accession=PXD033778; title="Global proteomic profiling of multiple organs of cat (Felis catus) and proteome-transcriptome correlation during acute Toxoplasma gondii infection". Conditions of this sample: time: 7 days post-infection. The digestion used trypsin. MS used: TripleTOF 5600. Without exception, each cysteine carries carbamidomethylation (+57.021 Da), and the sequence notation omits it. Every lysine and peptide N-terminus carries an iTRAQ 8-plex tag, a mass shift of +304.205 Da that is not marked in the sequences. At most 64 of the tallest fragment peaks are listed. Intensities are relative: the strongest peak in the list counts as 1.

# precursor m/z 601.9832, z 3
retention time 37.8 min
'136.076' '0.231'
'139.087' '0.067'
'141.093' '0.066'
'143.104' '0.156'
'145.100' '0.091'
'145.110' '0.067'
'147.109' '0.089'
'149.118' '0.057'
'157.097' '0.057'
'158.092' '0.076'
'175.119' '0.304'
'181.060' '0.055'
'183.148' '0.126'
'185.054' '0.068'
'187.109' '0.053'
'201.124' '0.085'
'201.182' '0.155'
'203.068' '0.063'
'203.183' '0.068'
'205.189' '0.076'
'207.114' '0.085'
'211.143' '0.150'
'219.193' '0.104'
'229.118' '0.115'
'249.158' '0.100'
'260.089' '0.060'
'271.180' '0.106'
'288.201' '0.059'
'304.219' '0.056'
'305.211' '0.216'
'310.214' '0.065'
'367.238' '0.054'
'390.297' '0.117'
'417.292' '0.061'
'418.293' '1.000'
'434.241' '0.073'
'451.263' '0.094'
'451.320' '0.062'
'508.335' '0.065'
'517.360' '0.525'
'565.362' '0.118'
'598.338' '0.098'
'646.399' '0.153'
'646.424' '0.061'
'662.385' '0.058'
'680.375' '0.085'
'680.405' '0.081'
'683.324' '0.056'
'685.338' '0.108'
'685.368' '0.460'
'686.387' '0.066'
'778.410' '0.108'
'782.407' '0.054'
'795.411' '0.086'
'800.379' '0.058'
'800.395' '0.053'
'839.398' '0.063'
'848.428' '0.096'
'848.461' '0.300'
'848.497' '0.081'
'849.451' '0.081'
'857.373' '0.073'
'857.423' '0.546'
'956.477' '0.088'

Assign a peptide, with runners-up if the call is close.
  IVESDVGDSFYIR - very strong

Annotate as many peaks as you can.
{"b1": 418.293, "y7": 857.423, "b2": 517.360, "y5": 685.368, "y1": 175.119, "b5": 848.461, "imm. Y": 136.076, "tag ion": 305.211, "b3": 646.399, "a1": 390.297, "VE internal": 229.118, "y2-NH3": 271.180, "y4": 598.338, "y3": 451.263, "y8": 956.477, "VE-CO internal": 201.124, "y1-NH3": 158.092, "y3-NH3": 434.241, "y7-H2O": 839.398, "y2": 288.201, "VG internal": 157.097, "y6": 800.395}

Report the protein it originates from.
Tight junction protein 1 (TJP1, A0ABI7WLL3), residues 736 to 748.

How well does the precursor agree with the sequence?
The error is -4.4 ppm relative to the theoretical m/z of 601.9859.